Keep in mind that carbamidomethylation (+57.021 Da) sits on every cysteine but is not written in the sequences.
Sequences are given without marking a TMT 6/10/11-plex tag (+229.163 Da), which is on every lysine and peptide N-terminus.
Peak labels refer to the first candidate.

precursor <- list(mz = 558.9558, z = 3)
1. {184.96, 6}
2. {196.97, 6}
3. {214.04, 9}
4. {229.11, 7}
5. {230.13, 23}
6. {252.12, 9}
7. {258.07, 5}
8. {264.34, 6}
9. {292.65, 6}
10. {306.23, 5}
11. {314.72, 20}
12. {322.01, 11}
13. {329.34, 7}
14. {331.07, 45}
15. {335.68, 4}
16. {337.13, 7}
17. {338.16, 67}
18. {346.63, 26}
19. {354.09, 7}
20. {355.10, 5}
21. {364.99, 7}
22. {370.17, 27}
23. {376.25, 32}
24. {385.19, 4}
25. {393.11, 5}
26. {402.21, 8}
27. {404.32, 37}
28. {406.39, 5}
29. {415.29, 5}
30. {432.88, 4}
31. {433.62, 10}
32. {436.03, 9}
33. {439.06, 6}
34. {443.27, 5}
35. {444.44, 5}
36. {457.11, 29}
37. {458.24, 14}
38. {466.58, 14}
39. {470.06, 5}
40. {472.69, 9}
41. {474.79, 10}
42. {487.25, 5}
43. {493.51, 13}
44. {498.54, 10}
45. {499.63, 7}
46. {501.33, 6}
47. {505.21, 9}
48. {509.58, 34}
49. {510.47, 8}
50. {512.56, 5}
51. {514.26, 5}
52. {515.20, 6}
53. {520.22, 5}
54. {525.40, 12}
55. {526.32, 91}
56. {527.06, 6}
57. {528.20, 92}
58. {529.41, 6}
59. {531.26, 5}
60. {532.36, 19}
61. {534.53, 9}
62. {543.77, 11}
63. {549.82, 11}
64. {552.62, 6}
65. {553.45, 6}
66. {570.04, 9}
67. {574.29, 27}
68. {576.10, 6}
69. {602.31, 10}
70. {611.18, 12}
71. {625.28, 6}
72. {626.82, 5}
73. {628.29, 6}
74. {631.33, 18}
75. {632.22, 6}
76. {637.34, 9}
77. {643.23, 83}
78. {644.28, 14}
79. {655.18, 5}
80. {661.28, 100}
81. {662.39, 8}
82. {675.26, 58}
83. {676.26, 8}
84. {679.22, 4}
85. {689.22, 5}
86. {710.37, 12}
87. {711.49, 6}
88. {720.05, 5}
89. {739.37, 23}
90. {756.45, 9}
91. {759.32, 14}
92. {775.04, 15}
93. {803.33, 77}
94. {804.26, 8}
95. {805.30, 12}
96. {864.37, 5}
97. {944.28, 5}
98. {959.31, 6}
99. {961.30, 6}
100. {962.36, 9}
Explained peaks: {"376.25": "y_1 +K", "505.21": "y_2 +E", "759.32": "y_4 +S(ph)S", "457.11": "b_2 +VQ", "528.20": "b_3 +A", "675.26": "b_4 +M(ox)", "338.16": "b_4++", "803.33": "b_5 +Q", "487.25": "y_2-H2O", "661.28": "y_4-H3PO4", "331.07": "y_4-H3PO4++", "525.40": "y_7-H3PO4++", "493.51": "b_7-H3PO4++", "574.29": "y_7++ or y_3-H2O", "526.32": "p-H3PO4+++", "662.39": "y_4-H3PO4 13C", "676.26": "b_4 13C", "804.26": "b_5 13C"}
Rank 1: VQAM(ox)QIS(ph)SEK
Conf.: uncertain
Runners-up: VQAM(ox)QISS(ph)EK, uncertain

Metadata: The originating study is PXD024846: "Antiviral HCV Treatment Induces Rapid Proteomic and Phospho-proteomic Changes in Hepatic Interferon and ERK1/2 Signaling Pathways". Biological source: Homo sapiens. The sample: material: liver biopsy; clinical group: chronic hepatitis C virus infection; treatment: before and after direct-acting antiviral therapy mixed in TMT plex. Spectra from Orbitrap Fusion. Fragments were measured at unit resolution, so match them within 0.5 m/z.